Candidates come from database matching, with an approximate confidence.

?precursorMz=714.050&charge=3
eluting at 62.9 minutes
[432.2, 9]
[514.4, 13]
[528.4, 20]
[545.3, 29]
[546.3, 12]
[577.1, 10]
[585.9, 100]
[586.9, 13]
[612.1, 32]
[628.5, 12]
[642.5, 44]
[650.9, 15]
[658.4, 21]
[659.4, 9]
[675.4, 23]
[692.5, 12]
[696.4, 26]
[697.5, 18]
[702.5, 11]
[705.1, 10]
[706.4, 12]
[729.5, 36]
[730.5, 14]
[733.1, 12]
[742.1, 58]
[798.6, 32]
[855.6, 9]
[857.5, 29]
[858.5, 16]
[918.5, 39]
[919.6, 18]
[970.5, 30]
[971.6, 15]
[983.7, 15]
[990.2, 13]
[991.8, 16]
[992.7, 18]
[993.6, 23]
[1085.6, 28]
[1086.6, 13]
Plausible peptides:
  (+304.21)-QLEQDHDLQAILQER, 99%
Elemental formula: C85[13C]7H151N25[15N]2O31
Calculated monoisotopic mass: 2139.1245 Da
Backbone bonds with an ion: 10 of 14
From protein: ATP-dependent RNA helicase A (DHX9, Q08211)
Species: Homo sapiens
Cleavage: one end was not made by the enzyme
Order not fixed by the main ion series: Q1-E3, Q4-D5, Q13-E14
Identified fragments:
m/z 432.2: y3
m/z 545.3: y4
m/z 658.4: y5
m/z 729.5: y6
m/z 857.5: y7
m/z 970.5: y8
m/z 1085.6: y9
m/z 612.1: y10²⁺
m/z 675.4: b3
m/z 918.5: b5
m/z 585.9: b7²⁺
m/z 642.5: b8²⁺
m/z 706.4: b9²⁺
m/z 742.1: b10²⁺
m/z 798.6: b11²⁺
m/z 983.7: b14²⁺
m/z 528.4: b2-H2O or b6²⁺
m/z 659.4: y5 M+1
m/z 730.5: y6 M+1
m/z 858.5: y7 M+1
m/z 919.6: b5 M+1
m/z 971.6: y8 M+1
m/z 1086.6: y9 M+1

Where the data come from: Species of origin: Homo sapiens. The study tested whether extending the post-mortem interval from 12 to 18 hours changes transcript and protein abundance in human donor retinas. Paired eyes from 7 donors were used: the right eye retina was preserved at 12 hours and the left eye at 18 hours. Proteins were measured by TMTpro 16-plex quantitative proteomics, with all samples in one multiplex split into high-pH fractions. Experimental condition: material: retina (macular punch inferior to fovea); mixed in multiplex: post-mortem interval 12 h and 18 h, 7 donors; fraction: high pH fraction 20% acetonitrile. Digestion protease: trypsin. Acquisition details: instrument Orbitrap Eclipse, fragmentation CID. Low-resolution MS/MS; allow 0.5 m/z on fragment masses.